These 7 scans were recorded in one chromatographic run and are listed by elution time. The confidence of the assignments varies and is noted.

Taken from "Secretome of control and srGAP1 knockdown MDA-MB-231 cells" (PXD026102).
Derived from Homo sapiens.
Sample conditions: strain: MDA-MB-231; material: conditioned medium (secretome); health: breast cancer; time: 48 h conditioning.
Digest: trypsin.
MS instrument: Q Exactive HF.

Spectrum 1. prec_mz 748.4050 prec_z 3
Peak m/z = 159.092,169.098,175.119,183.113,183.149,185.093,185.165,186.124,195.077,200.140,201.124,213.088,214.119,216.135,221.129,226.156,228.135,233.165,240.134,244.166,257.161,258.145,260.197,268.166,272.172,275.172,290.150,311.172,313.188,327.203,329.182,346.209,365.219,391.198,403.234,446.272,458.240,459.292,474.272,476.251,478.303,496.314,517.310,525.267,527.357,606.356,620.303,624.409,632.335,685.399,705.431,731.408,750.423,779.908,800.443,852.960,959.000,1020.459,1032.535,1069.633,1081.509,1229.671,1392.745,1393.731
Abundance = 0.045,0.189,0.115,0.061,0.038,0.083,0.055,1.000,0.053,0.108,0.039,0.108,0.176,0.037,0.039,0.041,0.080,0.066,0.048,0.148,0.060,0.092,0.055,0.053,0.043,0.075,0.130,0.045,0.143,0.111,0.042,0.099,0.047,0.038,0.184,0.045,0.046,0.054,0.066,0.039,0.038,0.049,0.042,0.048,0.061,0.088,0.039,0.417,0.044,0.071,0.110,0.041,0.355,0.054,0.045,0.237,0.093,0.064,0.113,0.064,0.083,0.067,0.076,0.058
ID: NVIPDPSKYC[Carbamidomethyl]GPYKPPGILK
Probability correct: 0.90
Alternatives: none found
PTMs: carbamidomethylation on C10
Monoisotopic mass: 2242.1820 Da
Cleavages seen: 9 of 19
Protein: N(4)-(beta-N-acetylglucosaminyl)-L-asparaginase (AGA, P20933)
Protein positions: 170-189
Fragment assignments:
a2	186.124
b2	214.119
y2	260.197
internal-PGI	268.166
internal-PSK	313.188
b3	327.203
internal-PPGI	365.219
internal-PPGIL	478.303
internal-PDPSK	525.267
y5	527.357
y6	624.409
y15++	852.960
y17++	959.000
y10	1069.633
y11	1229.671
y12	1392.745
Likely interfering peptide: LNTFGDEVFNDPK [z=2] - b2 228.135, y2 244.166, b3 329.182, b4 476.251, y5 620.303, y9 1020.459

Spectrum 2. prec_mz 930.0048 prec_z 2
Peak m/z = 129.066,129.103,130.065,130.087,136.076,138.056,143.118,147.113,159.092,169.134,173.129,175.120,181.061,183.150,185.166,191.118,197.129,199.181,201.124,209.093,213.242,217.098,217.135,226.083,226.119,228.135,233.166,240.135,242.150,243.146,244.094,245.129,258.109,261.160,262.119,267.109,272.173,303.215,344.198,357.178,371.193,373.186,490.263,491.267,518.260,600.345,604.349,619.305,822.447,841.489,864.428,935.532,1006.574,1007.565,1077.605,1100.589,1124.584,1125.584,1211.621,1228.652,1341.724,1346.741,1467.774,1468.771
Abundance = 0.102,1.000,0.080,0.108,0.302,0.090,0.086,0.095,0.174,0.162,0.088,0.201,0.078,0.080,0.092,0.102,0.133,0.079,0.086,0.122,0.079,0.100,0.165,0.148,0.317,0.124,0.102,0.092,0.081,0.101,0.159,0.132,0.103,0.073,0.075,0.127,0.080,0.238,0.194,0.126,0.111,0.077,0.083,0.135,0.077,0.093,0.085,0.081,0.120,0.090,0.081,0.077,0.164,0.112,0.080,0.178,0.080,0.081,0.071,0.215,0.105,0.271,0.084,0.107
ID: FAADLLQC[Carbamidomethyl]VQLTVQPR
Probability correct: 0.90
Alternatives: none found
PTMs: carbamidomethylation on C8
Monoisotopic mass: 1857.9771 Da
Cleavages seen: 7 of 15
Protein: Plexin-A1 (PLXNA1, Q9UIW2)
Protein positions: 556-571
Fragment assignments:
y1	175.120
a2	191.118
y2	272.173
a5	490.263
b5	518.260
y5	600.345
y7	841.489
y9	1100.589
y10-NH3	1211.621
y10	1228.652
y11	1341.724

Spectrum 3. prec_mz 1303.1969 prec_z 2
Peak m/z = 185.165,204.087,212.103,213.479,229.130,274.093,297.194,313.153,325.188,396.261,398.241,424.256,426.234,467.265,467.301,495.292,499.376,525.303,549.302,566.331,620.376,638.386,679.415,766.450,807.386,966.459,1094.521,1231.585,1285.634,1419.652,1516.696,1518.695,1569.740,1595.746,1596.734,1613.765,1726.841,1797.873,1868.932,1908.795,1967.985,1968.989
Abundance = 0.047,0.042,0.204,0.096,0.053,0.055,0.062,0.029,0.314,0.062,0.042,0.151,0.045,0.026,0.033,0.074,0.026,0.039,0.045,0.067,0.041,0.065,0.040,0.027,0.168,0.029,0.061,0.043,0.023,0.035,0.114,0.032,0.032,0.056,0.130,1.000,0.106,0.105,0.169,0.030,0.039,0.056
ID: VLTPNLVAALPPSTHGAGWQLFC[Carbamidomethyl]R
Probability correct: 0.90
Alternatives: none found
PTMs: carbamidomethylation on C23
Monoisotopic mass: 2604.3635 Da
Cleavages seen: 11 of 23
Protein: Proprotein convertase subtilisin/kexin type 9 (PCSK9, Q8NBP7)
Protein positions: 435-458
Fragment assignments:
a2	185.165
internal-PN	212.103
internal-PNL	325.188
internal-NLVA	398.241
internal-PNLV	424.256
internal-LTPN	426.234
internal-PNLVA	495.292
b5	525.303
internal-PNLVAA	566.331
b6-H2O	620.376
b6	638.386
y14++	807.386
y7	966.459
y9	1094.521
y10	1231.585
y12	1419.652
y13	1516.696
y14-H2O	1595.746
y14-NH3	1596.734
y14	1613.765
y15	1726.841
y16	1797.873
y17	1868.932
y18	1967.985
y18 M+1	1968.989

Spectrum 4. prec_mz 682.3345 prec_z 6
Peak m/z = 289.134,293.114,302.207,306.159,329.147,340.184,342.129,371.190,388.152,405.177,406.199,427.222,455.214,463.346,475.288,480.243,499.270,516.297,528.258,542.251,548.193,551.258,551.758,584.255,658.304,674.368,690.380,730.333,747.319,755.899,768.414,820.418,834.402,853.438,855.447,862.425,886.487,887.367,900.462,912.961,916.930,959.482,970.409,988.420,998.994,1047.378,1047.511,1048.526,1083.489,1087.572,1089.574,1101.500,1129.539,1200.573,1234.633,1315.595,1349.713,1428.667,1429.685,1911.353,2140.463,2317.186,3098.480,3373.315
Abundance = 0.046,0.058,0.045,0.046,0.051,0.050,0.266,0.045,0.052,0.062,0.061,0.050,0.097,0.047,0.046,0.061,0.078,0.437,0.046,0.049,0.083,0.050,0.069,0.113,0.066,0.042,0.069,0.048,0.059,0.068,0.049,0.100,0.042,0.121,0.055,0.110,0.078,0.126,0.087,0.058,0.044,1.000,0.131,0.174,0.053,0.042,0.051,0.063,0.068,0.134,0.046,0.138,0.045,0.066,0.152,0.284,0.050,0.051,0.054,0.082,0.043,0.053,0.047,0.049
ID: SYC[Carbamidomethyl]HPIETLVDIFQEYPDEIEYIFKPSC[Carbamidomethyl]VPLMR
Probability correct: 0.99
Alternatives: none found
PTMs: carbamidomethylation on C3 and carbamidomethylation on C28
Monoisotopic mass: 4087.9410 Da
Cleavages seen: 19 of 32
Protein: Vascular endothelial growth factor A, long form (VEGFA, P15692)
Protein positions: 230-262
Fragment assignments:
y2-NH3	289.134
internal-EY	293.114
y2	306.159
internal-PIE	340.184
internal-PDE	342.129
internal-FQE	405.177
internal-IEY	406.199
internal-PDEI	455.214
y8++	480.243
y4-NH3	499.270
y4	516.297
b9-H2O++	542.251
b4	548.193
b9++	551.258
internal-PDEIE	584.255
b11++	658.304
y11++	674.368
internal-PDEIEY	747.319
y12++	755.899
y13++	820.418
y7	862.425
b7	887.367
b15++	916.930
y8	959.482
b8-H2O	970.409
b8	988.420
y16++	998.994
y17++	1047.511
b9-H2O	1083.489
y9	1087.572
b9	1101.500
b10	1200.573
y10	1234.633
b11	1315.595
b12	1428.667

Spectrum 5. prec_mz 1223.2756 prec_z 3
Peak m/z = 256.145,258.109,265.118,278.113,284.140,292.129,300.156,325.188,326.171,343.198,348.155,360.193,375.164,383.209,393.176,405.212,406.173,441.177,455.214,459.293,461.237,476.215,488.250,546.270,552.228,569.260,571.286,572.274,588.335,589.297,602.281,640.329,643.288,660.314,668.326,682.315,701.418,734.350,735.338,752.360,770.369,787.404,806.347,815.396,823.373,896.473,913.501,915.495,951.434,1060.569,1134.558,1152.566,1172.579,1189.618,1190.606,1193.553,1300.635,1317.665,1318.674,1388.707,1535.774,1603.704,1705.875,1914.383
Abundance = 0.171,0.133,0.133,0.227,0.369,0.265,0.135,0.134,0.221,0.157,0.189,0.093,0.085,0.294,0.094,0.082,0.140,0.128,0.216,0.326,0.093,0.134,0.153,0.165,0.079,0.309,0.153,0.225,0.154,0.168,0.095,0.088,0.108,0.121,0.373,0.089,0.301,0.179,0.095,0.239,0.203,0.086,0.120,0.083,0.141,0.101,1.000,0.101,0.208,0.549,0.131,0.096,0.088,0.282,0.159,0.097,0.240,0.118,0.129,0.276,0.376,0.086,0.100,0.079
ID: QLTYTYPWVYNYQLEGIFAQEFPDLENVVK
Probability correct: 0.90
Alternatives: none found
PTMs: none
Monoisotopic mass: 3666.7923 Da
Cleavages seen: 13 of 29
Protein: Deoxyribonuclease-2-alpha (DNASE2, O00115)
Protein positions: 173-202
Fragment assignments:
internal-PW-CO	256.145
internal-QE	258.109
internal-TY	265.118
internal-YN	278.113
internal-PW	284.140
internal-YQ	292.129
internal-LEG	300.156
b3-H2O	325.188
b3-NH3	326.171
b3	343.198
internal-PWV	383.209
internal-YQL	405.212
internal-NYQ	406.173
internal-YNY	441.177
internal-PDLE	455.214
y4	459.293
internal-FAQE	476.215
b4-H2O	488.250
internal-YPWV	546.270
internal-PDLEN	569.260
y5	588.335
b5-H2O	589.297
internal-PWVYN	660.314
internal-PDLENV	668.326
y6	701.418
b6-H2O	752.360
b6	770.369
internal-PWVYNY	823.373
y8-NH3	896.473
y8	913.501
y9	1060.569
b9-H2O	1134.558
b9	1152.566
y10-NH3	1172.579
y10	1189.618
y11-NH3	1300.635
y11	1317.665
y11 M+1	1318.674
y12	1388.707
y13	1535.774
y15	1705.875

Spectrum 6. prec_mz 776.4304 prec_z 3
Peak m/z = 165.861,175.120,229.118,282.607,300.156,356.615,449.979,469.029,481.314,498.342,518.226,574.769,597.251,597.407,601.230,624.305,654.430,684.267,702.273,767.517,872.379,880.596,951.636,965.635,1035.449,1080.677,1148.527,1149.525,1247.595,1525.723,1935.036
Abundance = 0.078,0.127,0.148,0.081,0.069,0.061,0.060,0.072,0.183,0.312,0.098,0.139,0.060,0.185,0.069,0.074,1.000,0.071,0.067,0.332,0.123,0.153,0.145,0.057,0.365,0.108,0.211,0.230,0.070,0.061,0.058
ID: LPDDC[Carbamidomethyl]TIGYIVEALLGVPLIR
Probability correct: 0.95
Alternatives: none found
PTMs: carbamidomethylation on C5
Monoisotopic mass: 2326.2607 Da
Cleavages seen: 13 of 20
Protein: Beta-1,3-N-acetylglucosaminyltransferase lunatic fringe (LFNG, Q8NES3)
Protein positions: 287-307
Fragment assignments:
y1	175.120
internal-VE	229.118
internal-VEA	300.156
y4-NH3	481.314
y4	498.342
y5	597.407
b5	601.230
y6	654.430
b6-H2O	684.267
b6	702.273
y7	767.517
b8	872.379
y8	880.596
y9	951.636
b9	1035.449
y10	1080.677
b10	1148.527
b10 M+1	1149.525
b11	1247.595

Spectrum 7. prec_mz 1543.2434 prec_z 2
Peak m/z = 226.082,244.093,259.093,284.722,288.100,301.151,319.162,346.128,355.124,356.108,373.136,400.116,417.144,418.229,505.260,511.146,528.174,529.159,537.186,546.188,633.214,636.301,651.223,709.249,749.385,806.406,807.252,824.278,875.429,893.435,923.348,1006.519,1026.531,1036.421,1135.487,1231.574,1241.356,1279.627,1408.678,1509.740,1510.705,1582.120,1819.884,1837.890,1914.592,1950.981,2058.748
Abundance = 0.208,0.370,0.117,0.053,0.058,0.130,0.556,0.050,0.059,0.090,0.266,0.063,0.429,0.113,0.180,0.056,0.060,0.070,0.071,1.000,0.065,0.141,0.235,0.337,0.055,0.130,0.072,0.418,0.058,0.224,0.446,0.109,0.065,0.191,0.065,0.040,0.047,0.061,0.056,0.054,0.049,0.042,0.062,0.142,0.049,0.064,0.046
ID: QDFDQMLQEIQEVKTPEELETFM[Oxidation]LK
Probability correct: 0.55
Alternatives: DAGELAQHSRVHSGERPFQC[Carbamidomethyl]PHC[Carbamidomethyl]PRR via the M+1 peak - 0.15
More than one sequence is compatible with the scan.
Fragment assignments for the first candidate:
b2-H2O	226.082
b2	244.093
y8	1026.531
b9	1135.487
y15-H2O	1819.884
y15	1837.890
y16	1950.981